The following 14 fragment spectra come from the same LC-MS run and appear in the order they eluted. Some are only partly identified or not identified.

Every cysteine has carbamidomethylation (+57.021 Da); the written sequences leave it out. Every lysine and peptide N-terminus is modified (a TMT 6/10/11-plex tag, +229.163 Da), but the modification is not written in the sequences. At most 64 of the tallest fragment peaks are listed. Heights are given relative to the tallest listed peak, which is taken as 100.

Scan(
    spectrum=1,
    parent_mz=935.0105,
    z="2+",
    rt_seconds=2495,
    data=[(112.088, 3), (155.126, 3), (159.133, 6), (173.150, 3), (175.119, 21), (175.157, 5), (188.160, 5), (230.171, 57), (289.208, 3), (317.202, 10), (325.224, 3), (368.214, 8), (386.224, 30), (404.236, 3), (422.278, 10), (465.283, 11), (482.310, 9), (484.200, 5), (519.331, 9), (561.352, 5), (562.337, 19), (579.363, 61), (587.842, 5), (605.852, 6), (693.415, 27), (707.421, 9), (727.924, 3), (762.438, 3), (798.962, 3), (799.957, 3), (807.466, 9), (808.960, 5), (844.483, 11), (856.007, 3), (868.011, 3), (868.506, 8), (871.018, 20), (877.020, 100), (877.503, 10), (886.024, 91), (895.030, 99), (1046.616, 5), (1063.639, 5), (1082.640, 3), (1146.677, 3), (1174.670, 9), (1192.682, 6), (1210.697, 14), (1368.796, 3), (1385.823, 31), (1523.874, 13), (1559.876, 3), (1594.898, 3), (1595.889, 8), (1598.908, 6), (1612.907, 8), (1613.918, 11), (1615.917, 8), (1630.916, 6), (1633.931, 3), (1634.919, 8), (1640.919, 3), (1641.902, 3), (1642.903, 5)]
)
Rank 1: SS[Phospho]PSKHQPPPIR
Probability: 99%
Precursor error: -0.6 ppm | Species: Mus musculus
Peak assignments: prec-H3PO4++ at 886.024, y5+ at 579.363, cleaved tag at 230.171, y10+ at 1385.823, b2-H3PO4+ at 386.224, y10++ at 693.415, y1+ at 175.119, y5-NH3+ at 562.337, y7+ at 844.483, y4-NH3+ at 465.283, b1+ at 317.202, y4+ at 482.310, internal PSKHQ at 807.466, y6+ at 707.421, b7-H3PO4+ at 1192.682, b2+ at 484.200, imm. R-NH3 at 112.088, y10-NH3+ at 1368.796, b11-H3PO4++ at 798.962, y11-H3PO4++ at 727.924, a1+ at 289.208

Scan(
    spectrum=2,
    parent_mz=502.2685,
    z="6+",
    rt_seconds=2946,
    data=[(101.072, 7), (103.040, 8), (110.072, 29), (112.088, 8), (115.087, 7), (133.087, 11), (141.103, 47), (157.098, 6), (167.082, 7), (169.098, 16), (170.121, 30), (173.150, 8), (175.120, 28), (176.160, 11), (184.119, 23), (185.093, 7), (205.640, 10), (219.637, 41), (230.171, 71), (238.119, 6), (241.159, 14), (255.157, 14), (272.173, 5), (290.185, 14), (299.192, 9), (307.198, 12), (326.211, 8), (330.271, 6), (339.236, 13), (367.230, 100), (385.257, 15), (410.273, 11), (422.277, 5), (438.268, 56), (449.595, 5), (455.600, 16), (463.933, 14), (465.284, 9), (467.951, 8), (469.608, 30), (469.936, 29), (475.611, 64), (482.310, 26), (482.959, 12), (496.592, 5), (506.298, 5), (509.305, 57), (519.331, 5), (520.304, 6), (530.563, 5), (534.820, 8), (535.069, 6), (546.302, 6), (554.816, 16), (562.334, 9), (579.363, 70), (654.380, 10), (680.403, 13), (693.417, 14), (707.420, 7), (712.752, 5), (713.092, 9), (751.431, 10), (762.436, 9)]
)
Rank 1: HAAPAPS[Phospho]AKSS[Phospho]PSKHQPPPIR
Probability: 50%
Competing matches: HAAPAPSAKS[Phospho]S[Phospho]PSKHQPPPIR 25%; HAAPAPS[Phospho]AKS[Phospho]SPSKHQPPPIR 10%
The site of the modification is ambiguous.
Species: Mus musculus
Peak assignments, assuming the first: b1+ at 367.230, cleaved tag at 230.171, y5+ at 579.363, b3+ at 509.305, b2+ at 438.268, internal AP-CO at 141.103, b2++ at 219.637, imm. H at 110.072, y1+ at 175.120, y4+ at 482.310, b1++ at 184.119, internal AP at 169.098, y3+ at 385.257, b3++ at 255.157, y5++ at 290.185, y10++ at 693.417, a1+ at 339.236, a2+ at 410.273, y5-NH3+ at 562.334, y4-NH3+ at 465.284, imm. R-NH3 at 112.088, y6+ at 707.420, imm. Q at 101.072, internal PS-H2O at 167.082, internal PS at 185.093, internal PS-CO at 157.098

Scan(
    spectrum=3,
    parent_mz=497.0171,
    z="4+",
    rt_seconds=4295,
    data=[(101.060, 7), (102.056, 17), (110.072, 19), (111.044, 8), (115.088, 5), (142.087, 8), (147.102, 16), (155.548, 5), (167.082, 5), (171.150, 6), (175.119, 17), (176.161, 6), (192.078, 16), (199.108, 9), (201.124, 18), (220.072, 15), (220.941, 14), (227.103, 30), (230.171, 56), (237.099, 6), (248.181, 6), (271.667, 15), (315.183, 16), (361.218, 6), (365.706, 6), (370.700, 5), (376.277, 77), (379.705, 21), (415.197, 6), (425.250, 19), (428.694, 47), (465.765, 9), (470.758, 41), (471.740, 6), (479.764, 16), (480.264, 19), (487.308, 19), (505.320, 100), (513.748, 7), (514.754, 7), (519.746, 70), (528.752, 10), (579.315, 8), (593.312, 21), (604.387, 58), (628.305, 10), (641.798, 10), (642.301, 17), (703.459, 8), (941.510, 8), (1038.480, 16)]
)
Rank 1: RSS[Phospho]SELSPEVVEK
Probability: 60%
Competing matches: RS[Phospho]SSELSPEVVEK 30%; RSSS[Phospho]ELSPEVVEK 5%
The site of the modification is ambiguous.
Species: Mus musculus
Peak assignments, assuming the first: y2+ at 505.320, y1+ at 376.277, b7-H2O++ at 519.746, y3+ at 604.387, cleaved tag at 230.171, b5++ at 428.694, internal PE at 227.103, b5-H3PO4++ at 379.705, y2-H2O+ at 487.308, b7-H3PO4++ isotope at 480.264, internal LS at 201.124, imm. E at 102.056, b7-H3PO4++ at 479.764, b7-H2O+ at 1038.480, b4-H3PO4++ at 315.183, b3-H3PO4++ at 271.667, b7++ at 528.752, b9++ at 641.798, internal PE-CO at 199.108, y4+ at 703.459

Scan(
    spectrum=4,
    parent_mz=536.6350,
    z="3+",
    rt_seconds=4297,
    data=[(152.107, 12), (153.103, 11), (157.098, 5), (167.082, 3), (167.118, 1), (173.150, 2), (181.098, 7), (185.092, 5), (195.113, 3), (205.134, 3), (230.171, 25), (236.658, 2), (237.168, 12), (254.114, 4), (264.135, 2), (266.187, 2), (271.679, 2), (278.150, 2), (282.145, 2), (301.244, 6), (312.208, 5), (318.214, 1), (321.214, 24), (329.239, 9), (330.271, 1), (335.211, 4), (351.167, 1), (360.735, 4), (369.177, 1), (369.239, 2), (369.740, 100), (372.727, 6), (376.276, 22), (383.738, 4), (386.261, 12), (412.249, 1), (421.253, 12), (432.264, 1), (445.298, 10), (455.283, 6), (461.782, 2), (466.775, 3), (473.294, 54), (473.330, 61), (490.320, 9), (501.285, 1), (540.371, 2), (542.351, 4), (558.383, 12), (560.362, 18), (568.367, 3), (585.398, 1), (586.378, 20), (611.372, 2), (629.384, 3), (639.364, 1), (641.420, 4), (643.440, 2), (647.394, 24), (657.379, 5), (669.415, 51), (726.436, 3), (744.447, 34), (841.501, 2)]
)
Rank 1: VGSLT[Phospho]PPSSPK
Probability: 99%
Precursor error: +5.9 ppm | Species: Mus musculus
Peak assignments: y2+ at 473.330, b3+ at 473.294, b5-H3PO4+ at 669.415, y5+ at 744.447, cleaved tag at 230.171, y4+ at 647.394, y1+ at 376.276, b4+ at 586.378, y3+ at 560.362, b2+ at 386.261, a4+ at 558.383, y2++ at 237.168, y6++ at 421.253, a3+ at 445.298, b1+ at 329.239, a1+ at 301.244, b3-H2O+ at 455.283, y5++ at 372.727, internal PS-CO at 157.098, internal PS at 185.092, y3-H2O+ at 542.351, y5-H2O+ at 726.436, internal PS-H2O at 167.082, y4-H2O+ at 629.384, b4-H2O+ at 568.367, internal PP at 195.113, internal PPS-H2O at 264.135, y3-H2O++ at 271.679, internal PPS at 282.145, y6+ at 841.501, y6-H2O++ at 412.249, internal PP-CO at 167.118, internal PPSS at 369.177

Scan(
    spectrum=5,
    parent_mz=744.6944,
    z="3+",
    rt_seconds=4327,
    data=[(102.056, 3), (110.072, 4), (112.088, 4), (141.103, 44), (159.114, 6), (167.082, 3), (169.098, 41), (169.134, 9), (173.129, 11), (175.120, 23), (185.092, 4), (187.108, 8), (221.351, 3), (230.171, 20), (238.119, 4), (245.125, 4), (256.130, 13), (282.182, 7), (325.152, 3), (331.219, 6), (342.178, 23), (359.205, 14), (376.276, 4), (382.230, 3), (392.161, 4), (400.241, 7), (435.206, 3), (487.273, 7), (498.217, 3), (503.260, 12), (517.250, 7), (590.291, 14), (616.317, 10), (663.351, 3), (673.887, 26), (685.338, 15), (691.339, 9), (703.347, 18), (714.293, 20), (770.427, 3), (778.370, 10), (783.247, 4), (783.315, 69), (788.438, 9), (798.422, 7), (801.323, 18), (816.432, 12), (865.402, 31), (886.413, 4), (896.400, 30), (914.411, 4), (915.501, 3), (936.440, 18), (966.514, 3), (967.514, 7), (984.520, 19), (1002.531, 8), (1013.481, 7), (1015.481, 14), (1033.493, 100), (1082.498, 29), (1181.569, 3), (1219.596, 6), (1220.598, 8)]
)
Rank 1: TS[Phospho]SESIVSVPASSTSGSPSR
Probability: 90%
Competing matches: TSS[Phospho]ESIVSVPASSTSGSPSR 5%
The site of the modification is ambiguous.
Precursor error: +4.1 ppm | Species: Mus musculus
Peak assignments, assuming the first: y11+ at 1033.493, b5-H2O+ at 783.315, internal PA-CO at 141.103, internal PA at 169.098, y9+ at 865.402, b6-H2O+ at 896.400, b8-H2O+ at 1082.498, y1+ at 175.120, y3-NH3+ at 342.178, cleaved tag at 230.171, b4+ at 714.293, b5+ at 801.323, y10+ at 936.440, b5-H3PO4+ at 703.347, y3+ at 359.205, y11-H2O+ at 1015.481, y6+ at 590.291, internal PAS at 256.130, y5+ at 503.260, b6-H3PO4+ at 816.432, y8+ at 778.370, b4-H3PO4+ at 616.317, y7+ at 691.339, y13+ isotope at 1220.598, b8-H3PO4+ at 1002.531, internal VS at 187.108, b3-H3PO4+ at 487.273, b7+ at 1013.481, b2-H3PO4+ at 400.241, y11++ at 517.250, b1+ at 331.219, internal VS-CO at 159.114, y13+ at 1219.596, imm. R-NH3 at 112.088, a6+ at 886.413, b6+ at 914.411, y2-NH3+ at 245.125, internal SP at 185.092, internal PAS-H2O at 238.119, b7-H3PO4+ at 915.501, imm. E at 102.056, b9-H2O+ at 1181.569, internal SP-H2O at 167.082, b2+ at 498.217

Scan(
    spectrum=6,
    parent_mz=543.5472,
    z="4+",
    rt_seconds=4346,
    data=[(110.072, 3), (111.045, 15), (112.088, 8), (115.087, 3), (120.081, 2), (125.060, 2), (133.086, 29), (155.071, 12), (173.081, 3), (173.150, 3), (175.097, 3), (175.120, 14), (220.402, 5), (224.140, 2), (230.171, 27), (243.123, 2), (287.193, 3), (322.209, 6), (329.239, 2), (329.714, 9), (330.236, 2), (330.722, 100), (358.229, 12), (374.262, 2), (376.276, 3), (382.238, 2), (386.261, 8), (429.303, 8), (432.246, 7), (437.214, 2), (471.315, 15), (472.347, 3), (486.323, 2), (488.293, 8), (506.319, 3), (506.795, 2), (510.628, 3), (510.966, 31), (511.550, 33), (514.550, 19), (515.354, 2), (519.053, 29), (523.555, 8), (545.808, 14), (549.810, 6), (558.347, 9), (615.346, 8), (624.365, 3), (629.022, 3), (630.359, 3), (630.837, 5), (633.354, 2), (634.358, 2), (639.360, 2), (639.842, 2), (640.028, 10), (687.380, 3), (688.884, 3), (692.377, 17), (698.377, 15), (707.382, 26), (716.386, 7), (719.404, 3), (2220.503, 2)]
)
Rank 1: GALSS[Phospho]SLRDLSDAGKR
Probability: 50%
Competing matches: GALSSS[Phospho]LRDLSDAGKR 50%
The site of the modification is ambiguous.
Species: Mus musculus
Peak assignments, assuming the first: y4++ at 330.722, prec-H3PO4++++ at 519.053, cleaved tag at 230.171, b12-H3PO4++ at 707.382, b3+ at 471.315, y8++ at 545.808, y1+ at 175.120, b2+ at 358.229, b4+ at 558.347, y9-NH3++ at 615.346, y7++ at 488.293, imm. R-NH3 at 112.088, b9-H3PO4++ at 549.810, y4-NH3++ at 322.209, b1+ at 287.193, a2+ at 330.236, internal AGK at 486.323, y2-NH3+ at 515.354

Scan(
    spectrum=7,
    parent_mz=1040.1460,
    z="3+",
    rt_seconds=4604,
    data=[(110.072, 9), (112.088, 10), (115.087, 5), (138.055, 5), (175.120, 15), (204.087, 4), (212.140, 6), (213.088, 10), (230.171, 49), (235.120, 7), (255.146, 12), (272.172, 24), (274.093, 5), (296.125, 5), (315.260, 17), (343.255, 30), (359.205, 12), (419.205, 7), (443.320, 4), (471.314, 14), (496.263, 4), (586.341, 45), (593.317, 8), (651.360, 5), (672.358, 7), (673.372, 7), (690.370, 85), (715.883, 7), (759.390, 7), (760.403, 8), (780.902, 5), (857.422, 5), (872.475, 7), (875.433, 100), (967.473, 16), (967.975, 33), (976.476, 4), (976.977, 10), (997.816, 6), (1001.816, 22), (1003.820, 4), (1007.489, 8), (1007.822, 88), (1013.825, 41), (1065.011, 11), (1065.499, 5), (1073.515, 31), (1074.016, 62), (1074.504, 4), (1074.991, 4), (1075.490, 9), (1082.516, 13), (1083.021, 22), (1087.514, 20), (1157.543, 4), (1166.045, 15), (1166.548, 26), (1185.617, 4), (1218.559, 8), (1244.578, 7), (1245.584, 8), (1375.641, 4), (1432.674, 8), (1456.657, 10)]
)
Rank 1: LQDSSDPDTGSEEEVSSRLS[Phospho]PPHSPR
Probability: 99%
Precursor error: +2.3 ppm | Species: Mus musculus
Peak assignments: b6+ at 875.433, y6+ at 690.370, y20-H3PO4++ isotope at 1074.016, cleaved tag at 230.171, b3+ at 586.341, y18-H3PO4++ isotope at 967.975, y20-H3PO4++ at 1073.515, b1+ at 343.255, b20-H3PO4++ isotope at 1166.548, y2+ at 272.172, b8+ at 1087.514, a1+ at 315.260, y18-H3PO4++ at 967.473, b20-H3PO4++ at 1166.045, y1+ at 175.120, b2+ at 471.314, y2-NH3+ at 255.146, y3+ at 359.205, imm. R-NH3 at 112.088, internal DP at 213.088, b18++ isotope at 1075.490, imm. H at 110.072, y5+ at 593.317, b10+ at 1245.584, b5+ at 760.403, prec-H3PO4+++ at 1007.489, internal PPHS at 419.205, b4+ at 673.372, y7-H3PO4+ at 759.390, y8-H3PO4+ at 872.475, y13-H3PO4++ at 715.883, internal PH at 235.120, y6-H2O+ at 672.358, y12-H3PO4++ at 651.360, b6-H2O+ at 857.422, b18++ at 1074.991, a2+ at 443.320, y4+ at 496.263

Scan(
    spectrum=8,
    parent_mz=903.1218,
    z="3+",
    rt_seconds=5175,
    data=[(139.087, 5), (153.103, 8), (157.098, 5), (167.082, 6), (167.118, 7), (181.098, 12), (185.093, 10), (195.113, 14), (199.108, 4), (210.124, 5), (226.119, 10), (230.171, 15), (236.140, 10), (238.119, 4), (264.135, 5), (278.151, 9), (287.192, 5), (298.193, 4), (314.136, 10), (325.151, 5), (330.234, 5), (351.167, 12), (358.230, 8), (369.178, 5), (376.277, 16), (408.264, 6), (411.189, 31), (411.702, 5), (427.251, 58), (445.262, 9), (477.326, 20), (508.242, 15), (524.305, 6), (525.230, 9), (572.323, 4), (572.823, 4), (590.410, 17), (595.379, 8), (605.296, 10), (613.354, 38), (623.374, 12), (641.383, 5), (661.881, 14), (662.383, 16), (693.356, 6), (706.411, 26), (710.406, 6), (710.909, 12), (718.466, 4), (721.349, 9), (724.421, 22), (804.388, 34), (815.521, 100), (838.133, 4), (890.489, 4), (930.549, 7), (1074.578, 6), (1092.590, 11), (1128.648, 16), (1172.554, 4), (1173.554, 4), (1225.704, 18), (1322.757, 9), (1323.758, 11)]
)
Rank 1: GAS[Phospho]PVTPSTT[Phospho]PPPPTDPQLTK
Probability: 60%
Competing matches: GAS[Phospho]PVTPS[Phospho]TTPPPPTDPQLTK 25%; GAS[Phospho]PVTPST[Phospho]TPPPPTDPQLTK 15%
The site of the modification is ambiguous.
Species: Mus musculus
Peak assignments, assuming the first: y5+ at 815.521, b3-H3PO4+ at 427.251, y9++ at 613.354, b6-H2O+ at 804.388, internal PPTD at 411.189, b6-H3PO4+ at 724.421, y2+ at 477.326, y9+ at 1225.704, y3+ at 590.410, y1+ at 376.277, y10++ isotope at 662.383, y8+ at 1128.648, cleaved tag at 230.171, internal PPPTD at 508.242, internal PP at 195.113, y10++ at 661.881, b5-H3PO4+ at 623.374, internal TP-H2O at 181.098, y10+ isotope at 1323.758, internal PTD at 314.136, internal PS at 185.093, internal PPPPTD at 605.296, internal PQ at 226.119, y10+ at 1322.757, b3+ at 525.230, b5+ at 721.349, b2+ at 358.230, internal PP-CO at 167.118, y6+ at 930.549, y11++ at 710.406, internal PS-H2O at 167.082, b4-H3PO4+ at 524.305, y5++ at 408.264, a5+ at 693.356, a2+ at 330.234, b1+ at 287.192, internal PS-CO at 157.098, y4+ at 718.466, internal TP at 199.108

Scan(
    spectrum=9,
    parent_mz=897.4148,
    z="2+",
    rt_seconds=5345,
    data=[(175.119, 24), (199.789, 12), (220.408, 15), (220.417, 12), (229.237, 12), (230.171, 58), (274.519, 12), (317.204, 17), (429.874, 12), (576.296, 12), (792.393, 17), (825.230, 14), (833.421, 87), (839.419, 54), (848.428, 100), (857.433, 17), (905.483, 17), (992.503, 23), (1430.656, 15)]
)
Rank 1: SETGSTISMS[Phospho]SLER
Probability: 45%
Competing matches: SETGSTISMSS[Phospho]LER 35%; SETGSTIS[Phospho]MSSLER 5%
The site of the modification is ambiguous.
Peak assignments, assuming the first: prec-H3PO4++ at 848.428, cleaved tag at 230.171, y1+ at 175.119, b8+ at 992.503, b6+ at 792.393, b1+ at 317.204, b7+ at 905.483

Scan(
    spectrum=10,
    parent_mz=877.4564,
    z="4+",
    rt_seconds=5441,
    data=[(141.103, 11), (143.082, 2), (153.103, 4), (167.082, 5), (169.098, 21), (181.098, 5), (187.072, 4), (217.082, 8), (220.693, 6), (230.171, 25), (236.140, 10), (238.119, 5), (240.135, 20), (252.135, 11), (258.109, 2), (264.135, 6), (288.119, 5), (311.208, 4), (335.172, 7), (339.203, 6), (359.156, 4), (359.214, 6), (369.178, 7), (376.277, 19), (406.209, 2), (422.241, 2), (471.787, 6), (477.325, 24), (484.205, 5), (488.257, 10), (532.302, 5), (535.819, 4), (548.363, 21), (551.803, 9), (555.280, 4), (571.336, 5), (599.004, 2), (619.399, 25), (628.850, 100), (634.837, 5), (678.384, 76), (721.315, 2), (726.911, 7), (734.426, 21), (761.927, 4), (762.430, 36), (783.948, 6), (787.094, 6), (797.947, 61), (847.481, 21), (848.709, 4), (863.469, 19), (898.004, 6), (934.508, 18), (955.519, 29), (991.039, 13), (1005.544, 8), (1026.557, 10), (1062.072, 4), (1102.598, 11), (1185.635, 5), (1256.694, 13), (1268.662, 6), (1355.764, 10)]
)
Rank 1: EEPKQADVPAAVTDAAATT[Phospho]PAAEDAATK
Probability: 95%
Competing matches: EEPKQADVPAAVTDAAAT[Phospho]TPAAEDAATK 5%
The site of the modification is ambiguous.
Precursor error: +4.8 ppm | Species: Mus musculus
Peak assignments, assuming the first: b7++ at 628.850, b8++ at 678.384, b11++ at 797.947, b10++ at 762.430, b14++ at 955.519, y4+ at 619.399, cleaved tag at 230.171, y2+ at 477.325, internal PA at 169.098, b12++ at 847.481, y3+ at 548.363, y5+ at 734.426, internal PAA at 240.135, y6+ at 863.469, y1+ at 376.277, y7+ at 934.508, b15++ at 991.039, b7+ at 1256.694, internal PA-CO at 141.103, y9+ at 1102.598, b16++ at 1026.557, b2+ at 488.257, b8+ at 1355.764, y9++ at 551.803, y8+ at 1005.544, internal TD at 217.082, b9++ at 726.911, internal PAAE at 369.178, b1+ at 359.214, b13++ at 898.004, b4++ at 471.787, internal VPAA at 339.203, internal TDA at 288.119, b6++ at 571.336, internal PAAED at 484.205, y10-H3PO4+ at 1185.635, internal AD at 187.072, internal PAAVTD at 555.280, b17++ at 1062.072, internal TDAA at 359.156, b5++ at 535.819, internal DAA at 258.109, internal AA at 143.082

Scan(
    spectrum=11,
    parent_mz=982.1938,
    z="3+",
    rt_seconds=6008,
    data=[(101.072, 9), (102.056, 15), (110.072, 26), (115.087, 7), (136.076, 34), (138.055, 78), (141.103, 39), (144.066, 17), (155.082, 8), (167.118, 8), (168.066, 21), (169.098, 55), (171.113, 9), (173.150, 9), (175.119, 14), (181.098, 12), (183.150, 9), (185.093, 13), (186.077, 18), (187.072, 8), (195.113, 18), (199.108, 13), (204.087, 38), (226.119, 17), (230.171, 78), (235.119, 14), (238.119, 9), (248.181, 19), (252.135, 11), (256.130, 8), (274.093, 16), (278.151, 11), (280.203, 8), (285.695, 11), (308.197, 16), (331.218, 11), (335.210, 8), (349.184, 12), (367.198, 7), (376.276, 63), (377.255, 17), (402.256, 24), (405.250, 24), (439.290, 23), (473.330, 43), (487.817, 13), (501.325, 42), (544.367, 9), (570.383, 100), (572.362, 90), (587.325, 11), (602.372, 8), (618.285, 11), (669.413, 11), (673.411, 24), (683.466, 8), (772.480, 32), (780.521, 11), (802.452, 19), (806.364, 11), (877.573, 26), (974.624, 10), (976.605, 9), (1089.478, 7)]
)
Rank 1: TAVAPPPLPGANNSGSET[Phospho]PPPLPPK
Probability: 55%
Competing matches: TAVAPPPLPGANNSGS[Phospho]ETPPPLPPK 25%; TAVAPPPLPGANNS[Phospho]GSETPPPLPPK 20%
The site of the modification is ambiguous.
Species: Mus musculus
Peak assignments, assuming the first: y3+ at 570.383, b4+ at 572.362, cleaved tag at 230.171, y1+ at 376.276, y2+ at 473.330, b3+ at 501.325, y6+ at 877.573, internal PPPL at 405.250, b2+ at 402.256, y6++ at 439.290, internal PGA at 226.119, internal PPL at 308.197, imm. E at 102.056, y7++ at 487.817, b5+ at 669.413, b1+ at 331.218, y5+ at 780.521, y3++ at 285.695, y7+ at 974.624, b8+ at 976.605, a4+ at 544.367, y4+ at 683.466

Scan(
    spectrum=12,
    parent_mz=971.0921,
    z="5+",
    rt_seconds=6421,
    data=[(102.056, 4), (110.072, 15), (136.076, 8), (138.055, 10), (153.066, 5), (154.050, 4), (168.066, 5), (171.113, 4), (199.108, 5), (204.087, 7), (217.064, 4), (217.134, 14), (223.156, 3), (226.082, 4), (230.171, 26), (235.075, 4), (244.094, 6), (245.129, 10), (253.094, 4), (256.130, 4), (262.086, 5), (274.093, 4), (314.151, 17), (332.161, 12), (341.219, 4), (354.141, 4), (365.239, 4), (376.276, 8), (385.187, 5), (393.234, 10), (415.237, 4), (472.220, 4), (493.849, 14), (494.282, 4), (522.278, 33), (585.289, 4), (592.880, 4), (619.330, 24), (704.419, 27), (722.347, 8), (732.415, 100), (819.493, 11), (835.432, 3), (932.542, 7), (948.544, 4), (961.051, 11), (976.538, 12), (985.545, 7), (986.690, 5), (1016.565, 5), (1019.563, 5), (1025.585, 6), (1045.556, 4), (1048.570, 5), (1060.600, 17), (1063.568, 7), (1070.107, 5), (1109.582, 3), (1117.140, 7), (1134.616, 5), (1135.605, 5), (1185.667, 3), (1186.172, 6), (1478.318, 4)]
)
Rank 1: YEPIPFSASM[Oxidation]NESTPTGITDHIAQGPEPNLEES[Phospho]PKRK
Probability: 90%
Precursor error: +3.3 ppm | Species: Mus musculus
Peak assignments: b4+ at 732.415, b2+ at 522.278, a4+ at 704.419, cleaved tag at 230.171, b3+ at 619.330, y15-H3PO4++ at 1060.600, internal PFS-H2O at 314.151, imm. H at 110.072, internal PF-CO at 217.134, y4++ at 493.849, b6+ at 976.538, internal PFS at 332.161, y10-H3PO4++ at 819.493, y13-H3PO4++ at 961.051, b1+ at 393.234, internal PF at 245.129, y1+ at 376.276, imm. Y at 136.076, y12-H3PO4++ at 932.542, y16-H3PO4++ at 1117.140, b7+ at 1063.568, y17-H3PO4++ isotope at 1186.172, internal NE at 244.094, internal M[Oxidation]N at 262.086, y4+ at 986.690, b8+ at 1134.616, internal TP at 199.108, internal DH at 253.094, internal SM[Oxidation] at 235.075, imm. E at 102.056, a6+ at 948.544, a2+ at 494.282, y6-H3PO4++ at 592.880, internal PTGITD at 585.289, internal TDH at 354.141, internal NE-H2O at 226.082, internal GI at 171.113, internal PTG at 256.130, b7-H2O+ at 1045.556, internal SM[Oxidation]-H2O at 217.064, a1+ at 365.239, y17-H3PO4++ at 1185.667, y15++ at 1109.582

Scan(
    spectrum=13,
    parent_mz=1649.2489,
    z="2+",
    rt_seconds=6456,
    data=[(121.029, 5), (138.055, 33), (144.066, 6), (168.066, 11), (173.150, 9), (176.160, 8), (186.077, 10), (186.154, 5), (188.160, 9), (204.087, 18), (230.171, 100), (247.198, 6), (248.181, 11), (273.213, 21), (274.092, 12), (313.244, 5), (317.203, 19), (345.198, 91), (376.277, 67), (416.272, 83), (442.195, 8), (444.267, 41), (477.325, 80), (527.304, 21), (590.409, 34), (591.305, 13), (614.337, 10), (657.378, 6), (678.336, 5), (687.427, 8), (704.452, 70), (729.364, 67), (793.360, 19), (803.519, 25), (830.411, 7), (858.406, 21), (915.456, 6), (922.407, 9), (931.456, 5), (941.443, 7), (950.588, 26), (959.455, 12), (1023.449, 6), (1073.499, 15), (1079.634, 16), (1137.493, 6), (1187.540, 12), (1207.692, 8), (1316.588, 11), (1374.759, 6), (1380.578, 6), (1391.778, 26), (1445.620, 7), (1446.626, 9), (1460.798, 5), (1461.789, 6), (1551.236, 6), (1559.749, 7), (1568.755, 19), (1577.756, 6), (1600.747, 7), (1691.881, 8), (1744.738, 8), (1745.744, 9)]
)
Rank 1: DVM[Oxidation]SDETNNEETES[Phospho]PSQEFVNITK
Probability: 90%
Competing matches: DVM[Oxidation]SDETNNEET[Phospho]ESPSQEFVNITK 5%
The site of the modification is ambiguous.
Precursor error: +4.5 ppm | Species: Mus musculus
Peak assignments, assuming the first: cleaved tag at 230.171, b1+ at 345.198, a2+ at 416.272, y2+ at 477.325, y4+ at 704.452, y1+ at 376.277, b5-CH4SO+ at 729.364, b2+ at 444.267, y3+ at 590.409, y6+ at 950.588, y10+ at 1391.778, y5+ at 803.519, b6-CH4SO+ at 858.406, b3-CH4SO+ at 527.304, b5+ at 793.360, a1+ at 317.203, y7+ at 1079.634, b8-CH4SO+ at 1073.499, b3+ at 591.305, y14++ at 959.455, b9-CH4SO+ at 1187.540, b10-CH4SO+ at 1316.588, b4-CH4SO+ at 614.337, b6+ at 922.407, b11-CH4SO+ isotope at 1446.626, y8+ at 1207.692, y4-NH3+ at 687.427, internal PSQE at 442.195, b11-CH4SO+ at 1445.620, b8+ at 1137.493, y10-NH3+ at 1374.759, b10+ at 1380.578, b7+ at 1023.449, y11-H3PO4+ isotope at 1461.789, b4+ at 678.336, y11-H3PO4+ at 1460.798

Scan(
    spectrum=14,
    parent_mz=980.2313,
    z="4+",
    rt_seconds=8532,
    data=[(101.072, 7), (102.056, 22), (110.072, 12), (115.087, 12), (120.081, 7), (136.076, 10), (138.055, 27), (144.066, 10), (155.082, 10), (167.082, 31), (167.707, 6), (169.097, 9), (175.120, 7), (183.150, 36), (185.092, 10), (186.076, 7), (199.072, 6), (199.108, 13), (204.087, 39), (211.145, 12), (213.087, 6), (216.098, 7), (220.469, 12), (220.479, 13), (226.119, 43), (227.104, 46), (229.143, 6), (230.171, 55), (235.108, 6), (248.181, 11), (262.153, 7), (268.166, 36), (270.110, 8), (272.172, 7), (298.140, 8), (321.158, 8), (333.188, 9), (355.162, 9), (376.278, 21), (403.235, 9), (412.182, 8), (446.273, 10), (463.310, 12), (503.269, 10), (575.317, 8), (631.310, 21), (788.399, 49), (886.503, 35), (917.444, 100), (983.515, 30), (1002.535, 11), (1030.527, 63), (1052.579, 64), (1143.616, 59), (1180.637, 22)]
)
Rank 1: EGSLGDELLPLGYAEPEPQEGASAGAPS[Phospho]PTLELASR
Probability: 90%
Precursor error: +3.5 ppm | Species: Mus musculus
Peak assignments: b7+ at 917.444, y10-H3PO4+ at 1052.579, b8+ at 1030.527, b9+ at 1143.616, cleaved tag at 230.171, b6+ at 788.399, internal EP at 227.104, internal PQ at 226.119, internal LP-CO at 183.150, internal PLG at 268.166, y8+ at 886.503, y12-H3PO4+ at 1180.637, imm. E at 102.056, internal PLGYAE at 631.310, internal PT at 199.108, internal LP at 211.145, a8+ at 1002.535, y4+ at 446.273, b3+ at 503.269, imm. Y at 136.076, y3+ at 333.188, internal AP at 169.097, internal EPQ at 355.162, y5+ at 575.317, internal PQEG at 412.182, internal AEP at 298.140, internal GAS at 216.098, imm. Q at 101.072, y1+ at 175.120, y2+ at 262.153, internal YA at 235.108

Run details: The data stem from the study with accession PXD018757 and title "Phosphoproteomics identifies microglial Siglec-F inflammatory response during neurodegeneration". The origin of the sample is Mus musculus. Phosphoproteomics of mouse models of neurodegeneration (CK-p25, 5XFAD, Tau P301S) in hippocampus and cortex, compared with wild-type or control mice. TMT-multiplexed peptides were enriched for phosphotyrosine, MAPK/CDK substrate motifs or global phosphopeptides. Recorded for this sample: method: TMT labelled, phosphopeptide enrichment, LC-MS/MS. Peptides were produced with trypsin as the protease. The fragmentation method was HCD.